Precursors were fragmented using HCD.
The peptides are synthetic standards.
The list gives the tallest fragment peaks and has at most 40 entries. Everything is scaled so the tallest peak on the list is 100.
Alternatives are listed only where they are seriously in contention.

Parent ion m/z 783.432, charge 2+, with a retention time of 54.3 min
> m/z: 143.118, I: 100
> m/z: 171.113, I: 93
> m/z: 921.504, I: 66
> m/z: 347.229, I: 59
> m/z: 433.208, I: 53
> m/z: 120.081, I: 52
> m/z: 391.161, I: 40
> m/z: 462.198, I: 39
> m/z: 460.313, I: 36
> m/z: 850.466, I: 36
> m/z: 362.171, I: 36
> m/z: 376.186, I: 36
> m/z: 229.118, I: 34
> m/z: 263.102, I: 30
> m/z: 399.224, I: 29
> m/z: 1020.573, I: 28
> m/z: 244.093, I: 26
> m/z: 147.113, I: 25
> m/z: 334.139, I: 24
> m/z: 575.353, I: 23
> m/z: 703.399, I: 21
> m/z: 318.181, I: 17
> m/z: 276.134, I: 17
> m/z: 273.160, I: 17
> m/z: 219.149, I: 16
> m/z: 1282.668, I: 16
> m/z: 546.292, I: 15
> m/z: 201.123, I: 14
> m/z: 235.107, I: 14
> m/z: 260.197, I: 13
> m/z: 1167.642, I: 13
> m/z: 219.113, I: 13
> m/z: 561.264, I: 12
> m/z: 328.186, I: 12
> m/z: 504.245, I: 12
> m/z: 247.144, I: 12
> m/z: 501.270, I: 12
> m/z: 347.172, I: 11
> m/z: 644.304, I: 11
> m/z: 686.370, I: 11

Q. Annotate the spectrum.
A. 147.113: y1 +K, 260.197: y2 +I, 347.229: y3 +S, 460.313: y4 +I, 703.399: y6 +QD, 850.466: y7 +F, 921.504: y8 +A, 1020.573: y9 +V, 1167.642: y10 +F, 1282.668: y11 +D, 171.113: b2 +AV, 399.224: b4 +ID, 546.292: b5 +F, 686.370: y6-NH3, 143.118: a2, 201.123: int(IS), 219.113: int(AF), 219.149: int(FV-CO), 229.118: int(ID), 235.107: int(DF-CO), 244.093: int(QD), 247.144: int(FV), 263.102: int(DF), 276.134: int(FQ), 318.181: int(FVA), 328.186: int(VID), 347.172: int(AFQ), 362.171: int(DFV), 376.186: int(IDF), 391.161: int(FQD), 433.208: int(DFVA), 462.198: int(AFQD), 504.245: int(FQDI), 120.081: imm. F

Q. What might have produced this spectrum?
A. AVIDFVAFQDISIK
Reliability: secure, 99%

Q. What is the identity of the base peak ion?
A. At m/z 143.118: a2, corresponding to the first 2 residues (AV), charge 1+, minus CO.

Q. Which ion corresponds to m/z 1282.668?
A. What appears at m/z 1282.668 is y11, namely the last 11 residues (DFVAFQDISIK), charge 1+.